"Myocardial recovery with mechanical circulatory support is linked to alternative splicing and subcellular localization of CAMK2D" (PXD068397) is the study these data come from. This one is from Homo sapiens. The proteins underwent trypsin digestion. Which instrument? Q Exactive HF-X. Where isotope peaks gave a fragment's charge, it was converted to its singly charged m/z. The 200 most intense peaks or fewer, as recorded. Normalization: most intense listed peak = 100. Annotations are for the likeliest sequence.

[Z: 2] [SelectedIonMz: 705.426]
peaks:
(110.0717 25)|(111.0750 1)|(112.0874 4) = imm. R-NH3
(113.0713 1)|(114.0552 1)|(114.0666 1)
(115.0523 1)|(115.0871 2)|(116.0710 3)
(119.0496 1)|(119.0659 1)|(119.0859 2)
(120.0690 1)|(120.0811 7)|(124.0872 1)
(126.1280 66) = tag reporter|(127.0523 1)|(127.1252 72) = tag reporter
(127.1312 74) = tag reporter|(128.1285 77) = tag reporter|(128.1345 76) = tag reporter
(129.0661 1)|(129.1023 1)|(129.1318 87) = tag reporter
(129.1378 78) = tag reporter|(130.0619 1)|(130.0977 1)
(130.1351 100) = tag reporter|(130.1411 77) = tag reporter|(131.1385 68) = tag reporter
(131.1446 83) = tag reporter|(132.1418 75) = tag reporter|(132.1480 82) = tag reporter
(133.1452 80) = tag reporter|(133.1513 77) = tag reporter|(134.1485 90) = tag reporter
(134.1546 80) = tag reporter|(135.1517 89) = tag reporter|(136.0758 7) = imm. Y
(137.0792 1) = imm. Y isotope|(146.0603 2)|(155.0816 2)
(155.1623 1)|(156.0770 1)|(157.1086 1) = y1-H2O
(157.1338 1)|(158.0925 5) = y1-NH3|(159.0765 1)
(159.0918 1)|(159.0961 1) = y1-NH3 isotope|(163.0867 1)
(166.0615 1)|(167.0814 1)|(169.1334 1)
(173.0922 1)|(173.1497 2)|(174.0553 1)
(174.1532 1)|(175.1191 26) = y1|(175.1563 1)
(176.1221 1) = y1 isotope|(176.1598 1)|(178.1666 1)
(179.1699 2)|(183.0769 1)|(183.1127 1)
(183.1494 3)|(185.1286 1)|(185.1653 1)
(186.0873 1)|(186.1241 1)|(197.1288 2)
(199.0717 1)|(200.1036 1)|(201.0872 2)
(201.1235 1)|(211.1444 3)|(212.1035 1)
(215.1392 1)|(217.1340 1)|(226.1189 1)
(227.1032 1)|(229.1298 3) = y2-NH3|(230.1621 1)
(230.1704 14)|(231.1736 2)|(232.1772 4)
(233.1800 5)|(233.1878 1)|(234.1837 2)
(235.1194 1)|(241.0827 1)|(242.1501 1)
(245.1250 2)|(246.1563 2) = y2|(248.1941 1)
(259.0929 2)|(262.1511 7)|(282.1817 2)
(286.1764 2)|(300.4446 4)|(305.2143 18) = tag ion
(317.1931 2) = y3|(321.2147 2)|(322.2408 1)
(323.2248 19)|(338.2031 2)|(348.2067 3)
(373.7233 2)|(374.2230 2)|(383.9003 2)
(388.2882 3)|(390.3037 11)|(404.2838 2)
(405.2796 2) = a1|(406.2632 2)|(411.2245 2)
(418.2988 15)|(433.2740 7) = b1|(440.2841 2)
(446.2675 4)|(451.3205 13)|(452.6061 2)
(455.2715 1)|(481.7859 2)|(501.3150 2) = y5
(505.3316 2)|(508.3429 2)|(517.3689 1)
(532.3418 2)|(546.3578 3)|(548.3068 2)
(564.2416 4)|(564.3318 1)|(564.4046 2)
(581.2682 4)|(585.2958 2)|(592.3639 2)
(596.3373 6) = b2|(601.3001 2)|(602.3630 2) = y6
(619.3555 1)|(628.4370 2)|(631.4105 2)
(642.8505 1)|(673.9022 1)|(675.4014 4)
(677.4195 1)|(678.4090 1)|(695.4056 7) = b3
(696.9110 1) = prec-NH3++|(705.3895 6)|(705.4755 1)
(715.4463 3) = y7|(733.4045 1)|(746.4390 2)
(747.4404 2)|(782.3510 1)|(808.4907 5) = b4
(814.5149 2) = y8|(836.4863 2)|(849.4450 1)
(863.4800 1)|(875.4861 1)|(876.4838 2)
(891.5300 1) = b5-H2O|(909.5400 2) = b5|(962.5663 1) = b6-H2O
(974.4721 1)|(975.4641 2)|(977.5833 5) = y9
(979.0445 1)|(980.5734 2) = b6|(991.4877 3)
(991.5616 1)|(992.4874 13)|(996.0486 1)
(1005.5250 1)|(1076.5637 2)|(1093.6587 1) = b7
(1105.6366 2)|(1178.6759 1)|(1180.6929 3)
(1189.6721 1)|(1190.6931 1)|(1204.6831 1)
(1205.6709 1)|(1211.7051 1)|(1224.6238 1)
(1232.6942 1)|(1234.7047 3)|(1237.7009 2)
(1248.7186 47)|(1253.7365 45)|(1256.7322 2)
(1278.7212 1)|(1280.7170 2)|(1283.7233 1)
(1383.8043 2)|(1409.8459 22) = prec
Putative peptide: (tmtpro)-QYVLTALAAR 0.99
Monoisotopic mass: 1408.8363 Da | Share of listed intensity explained: 78% | Backbone bonds with an ion: 9 of 9 | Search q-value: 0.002 | Source protein: Spermatogenesis-defective protein 39 homolog (VIPAS39, Q9H9C1) | Position in protein: 368-377 | Protein's organism: Homo sapiens | Neutral mass: 1408.837 Da | Order not shown by the fragments: none